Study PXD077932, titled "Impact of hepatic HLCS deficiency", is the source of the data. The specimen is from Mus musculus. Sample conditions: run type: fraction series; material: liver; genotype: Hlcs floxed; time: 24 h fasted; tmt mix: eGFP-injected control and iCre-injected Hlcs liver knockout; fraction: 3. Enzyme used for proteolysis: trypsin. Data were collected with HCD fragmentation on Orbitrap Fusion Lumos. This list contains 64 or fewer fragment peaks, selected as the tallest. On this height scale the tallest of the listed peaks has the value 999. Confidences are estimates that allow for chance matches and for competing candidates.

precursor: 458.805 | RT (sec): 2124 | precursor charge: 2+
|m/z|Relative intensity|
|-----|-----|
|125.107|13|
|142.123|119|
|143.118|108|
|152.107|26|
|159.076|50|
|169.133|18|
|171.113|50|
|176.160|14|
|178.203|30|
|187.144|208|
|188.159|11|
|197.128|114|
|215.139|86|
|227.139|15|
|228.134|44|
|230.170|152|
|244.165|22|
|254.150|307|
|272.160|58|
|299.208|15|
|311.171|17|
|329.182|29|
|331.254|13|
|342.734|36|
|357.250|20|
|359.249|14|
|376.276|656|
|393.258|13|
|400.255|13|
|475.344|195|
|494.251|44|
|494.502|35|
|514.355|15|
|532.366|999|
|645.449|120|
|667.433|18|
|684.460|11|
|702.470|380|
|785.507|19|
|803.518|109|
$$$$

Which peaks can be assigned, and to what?
376.276,y1 +K[TMT6plex]
475.344,y2 +V
532.366,y3 +G
645.449,y4 +L
702.470,y5 +G
803.518,y6 +T
215.139,b2 +IT
272.160,b3 +G
359.249,y1-NH3
514.355,y3-H2O
785.507,y6-H2O
393.258,y6-H2O^2
197.128,b2-H2O
254.150,b3-H2O
187.144,a2
244.165,a3
143.118,GL-CO internal
159.076,TG internal
171.113,GL internal
228.134,GLG internal
329.182,TGLG internal
230.170,tag ion

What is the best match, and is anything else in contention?
ITGLGVK[TMT6plex]
Assignment confidence: very strong, 99%

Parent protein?
Regucalcin (Rgn, Q64374), residues 284 to 290.

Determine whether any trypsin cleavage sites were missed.
Missed cleavages: none.

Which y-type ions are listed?
y1, y2, y3, y4, y5 and y6.

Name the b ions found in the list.
b2 and b3.